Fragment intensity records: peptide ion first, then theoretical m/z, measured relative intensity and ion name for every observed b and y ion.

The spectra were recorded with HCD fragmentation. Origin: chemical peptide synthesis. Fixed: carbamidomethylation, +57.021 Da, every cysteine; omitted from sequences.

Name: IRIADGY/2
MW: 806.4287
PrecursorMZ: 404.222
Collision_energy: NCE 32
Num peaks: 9
182.081 999 y1
239.103 290 y2
270.192 380 b2
354.130 20 y3
383.277 140 b3
454.314 270 b4
569.341 969 b5
626.362 789 b6
694.352 90 y6

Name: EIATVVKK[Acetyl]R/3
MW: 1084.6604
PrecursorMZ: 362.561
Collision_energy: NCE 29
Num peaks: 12
175.119 140 y1
237.163 30 y3^2
243.134 10 b2
286.698 280 y4^2
336.232 490 y5^2
371.229 10 b7^2
386.756 440 y6^2
422.274 559 y7^2
473.319 549 y3
572.388 999 y4
671.456 420 y5
772.504 60 y6

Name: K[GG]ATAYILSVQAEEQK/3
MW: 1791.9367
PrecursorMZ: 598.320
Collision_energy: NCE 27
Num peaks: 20
147.113 160 y1
275.171 90 y2
314.182 40 b2
366.680 60 y6^2
404.214 120 y3
415.230 50 b3
416.214 80 y7^2
438.253 80 b7^2
481.769 80 b8^2
486.267 50 b4
516.272 60 y9^2
533.257 230 y4
604.294 500 y5
649.330 639 b5
732.352 709 y6
762.414 999 b6
831.421 320 y7
875.499 130 b7
918.453 609 y8
1031.537 210 y9